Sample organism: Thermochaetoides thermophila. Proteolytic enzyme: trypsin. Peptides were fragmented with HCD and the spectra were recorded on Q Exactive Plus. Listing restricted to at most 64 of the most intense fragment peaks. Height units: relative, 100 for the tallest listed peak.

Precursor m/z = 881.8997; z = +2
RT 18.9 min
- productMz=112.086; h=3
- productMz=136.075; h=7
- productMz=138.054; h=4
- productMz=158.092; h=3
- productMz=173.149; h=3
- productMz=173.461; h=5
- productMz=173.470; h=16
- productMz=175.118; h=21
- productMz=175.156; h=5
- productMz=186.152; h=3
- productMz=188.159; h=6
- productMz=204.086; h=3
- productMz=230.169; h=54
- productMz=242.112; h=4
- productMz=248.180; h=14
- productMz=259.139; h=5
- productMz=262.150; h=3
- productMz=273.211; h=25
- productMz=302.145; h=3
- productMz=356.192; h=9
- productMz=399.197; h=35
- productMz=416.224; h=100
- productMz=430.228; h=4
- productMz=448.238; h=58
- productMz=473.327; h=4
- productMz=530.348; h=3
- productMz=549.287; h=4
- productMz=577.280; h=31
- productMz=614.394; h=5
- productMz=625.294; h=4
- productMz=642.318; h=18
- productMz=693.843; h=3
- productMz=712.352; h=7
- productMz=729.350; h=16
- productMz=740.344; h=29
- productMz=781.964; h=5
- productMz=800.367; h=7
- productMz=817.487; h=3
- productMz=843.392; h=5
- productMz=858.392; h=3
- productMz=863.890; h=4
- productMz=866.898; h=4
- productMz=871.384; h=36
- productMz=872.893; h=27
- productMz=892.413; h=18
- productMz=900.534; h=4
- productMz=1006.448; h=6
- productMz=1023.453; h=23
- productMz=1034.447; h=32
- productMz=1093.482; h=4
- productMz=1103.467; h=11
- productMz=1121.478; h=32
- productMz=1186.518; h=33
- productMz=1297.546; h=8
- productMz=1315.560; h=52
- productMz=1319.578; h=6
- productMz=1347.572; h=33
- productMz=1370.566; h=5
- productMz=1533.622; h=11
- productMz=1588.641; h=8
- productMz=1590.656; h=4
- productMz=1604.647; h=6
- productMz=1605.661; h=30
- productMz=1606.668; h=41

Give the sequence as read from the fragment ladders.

Charge 2+ and m/z 881.8997 put the neutral mass of the precursor at 1761.785 Da.

y series, C-terminal end first, starting from the mass of water plus a proton (19.018):
y1 175.118: +156.100 = R
y2 262.150: +87.032 = S
y4 416.224: +154.074 = possibly G + P (order not shown)
y6 642.318: +226.094 = possibly E + P (order not shown)
y7 729.350: +87.032 = S
y8 892.413: +163.063 = Y
y9 1023.453: +131.040 = M
y10 1186.518: +163.065 = Y
y11 1315.560: +129.042 = E
Last y ion to whole peptide (MH+): 447.23 = possibly A + M(+15.99), or M + S, after taking off the terminal +229.16 (order not shown)

Here is the b series, read from the N-terminus and starting from a proton (1.007):
b ion 448.238: +447.231 = possibly A + M(+15.99), or M + S, after taking off the terminal +229.16 (order not shown)
b ion 577.280: +129.042 = E
b ion 740.344: +163.064 = Y
b ion 871.384: +131.040 = M
b ion 1034.447: +163.063 = Y
b ion 1121.478: +87.031 = S
b ion 1347.572: +226.094 = possibly E + P (order not shown)

Result: (447.231 Da)EYMYS(226.094 Da)(154.074 Da)SR, incomplete where a mass is shown.

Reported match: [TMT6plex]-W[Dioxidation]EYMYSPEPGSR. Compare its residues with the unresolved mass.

[TMT6plex]-W[Dioxidation] weighs 447.232, for the gap of 447.231.
PE weighs 226.095, for the gap of 226.094.
PG weighs 154.074, for the gap of 154.074.
The peptide's calculated mass is 1761.787 Da.

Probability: 0.90
Fragment annotation: 112.086 = imm(R-NH3) | 136.075 = imm(Y) | 158.092 = y1-NH3 | 175.118 = y1 | 230.169 = intact tag | 242.112 = internal PGS | 262.150 = y2 | 302.145 = y3-NH3 | 399.197 = y4-NH3 | 416.224 = y4 | 448.238 = b1 | 549.287 = a2 | 577.280 = b2 | 625.294 = y6-NH3 | 642.318 = y6 | 712.352 = a3 | 729.350 = y7 | 740.344 = b3 | 843.392 = a4 | 871.384 = b4 | 872.893 = precursor-H2O 2+ | 892.413 = y8 | 1006.448 = a5 | 1023.453 = y9 | 1034.447 = b5 | 1093.482 = a6 | 1103.467 = b6-H2O | 1121.478 = b6 | 1186.518 = y10 | 1297.546 = y11-H2O | 1315.560 = y11 | 1319.578 = a8 | 1347.572 = b8